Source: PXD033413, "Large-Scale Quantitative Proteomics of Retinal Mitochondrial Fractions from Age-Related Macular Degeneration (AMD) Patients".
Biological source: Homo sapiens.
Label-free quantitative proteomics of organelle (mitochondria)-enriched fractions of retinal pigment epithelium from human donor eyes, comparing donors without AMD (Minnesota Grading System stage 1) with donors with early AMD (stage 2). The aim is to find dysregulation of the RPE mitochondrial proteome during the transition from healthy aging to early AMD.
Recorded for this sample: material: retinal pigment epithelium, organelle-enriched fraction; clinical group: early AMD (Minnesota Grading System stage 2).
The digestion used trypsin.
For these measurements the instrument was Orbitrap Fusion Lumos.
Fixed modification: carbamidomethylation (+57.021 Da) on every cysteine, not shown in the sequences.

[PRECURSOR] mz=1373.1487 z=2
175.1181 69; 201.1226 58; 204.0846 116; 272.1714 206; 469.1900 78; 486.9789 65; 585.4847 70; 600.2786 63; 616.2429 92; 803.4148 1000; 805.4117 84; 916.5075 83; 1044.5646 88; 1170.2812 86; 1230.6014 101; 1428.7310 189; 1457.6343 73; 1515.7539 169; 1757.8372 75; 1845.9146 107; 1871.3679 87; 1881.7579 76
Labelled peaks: y(6) 803.4148, y(12) 1428.7310, y(13) 1515.7539, y(10) 1230.6014, b(5) 616.2429, y(8) 1044.5646, y(7) 916.5075, b(4)-H2O 469.1900, y(16) 1757.8372, y(1) 175.1181, a(2) 201.1226
What it could be:
* EVEEELATSGGQSPTGEQIPQFQQR (90%)
Monoisotopic mass: 2744.2889 Da; Share of listed intensity explained: 66%; Bonds covered: 9 of 24; From protein: Microtubule-actin cross-linking factor 1, isoforms 6/7 (MACF1, O94854); Protein's organism: Homo sapiens; Residues whose order the peaks leave open: E1-E5, L6-S9, G10-Q12, P14-T15, G16-E17, P20-Q24